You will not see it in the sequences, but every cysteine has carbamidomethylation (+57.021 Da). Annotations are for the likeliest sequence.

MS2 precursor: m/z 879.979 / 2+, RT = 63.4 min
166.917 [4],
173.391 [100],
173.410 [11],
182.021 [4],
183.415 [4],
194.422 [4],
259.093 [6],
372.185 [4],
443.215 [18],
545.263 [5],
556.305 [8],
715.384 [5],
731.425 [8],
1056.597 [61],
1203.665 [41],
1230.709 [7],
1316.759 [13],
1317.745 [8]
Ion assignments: 731.43 y7; 1056.60 y10; 1203.67 y11; 1316.76 y12; 443.22 b4; 556.31 b5; 259.09 internal EE
Peptide matches:
1. LAEEIFPDIPISLSSK | 90%
Mods: none | Calculated mass: 1757.9451 Da | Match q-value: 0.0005 | Protein: Acetophenone carboxylase gamma subunit (apc3, A0A0D8FV97) | Location: 180-195 | Protein's organism: Ferrimicrobium acidiphilum | Neutral mass: 1757.943 Da | Residues the ladder does not order: L1-E4, P7-I9, P10-K16

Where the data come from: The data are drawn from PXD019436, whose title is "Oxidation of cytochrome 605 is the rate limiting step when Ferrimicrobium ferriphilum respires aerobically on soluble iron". The origin of the sample is Ferrimicrobium acidiphilum DSM 19497. The digest was prepared with trypsin. Acquisition: HCD on Orbitrap Fusion.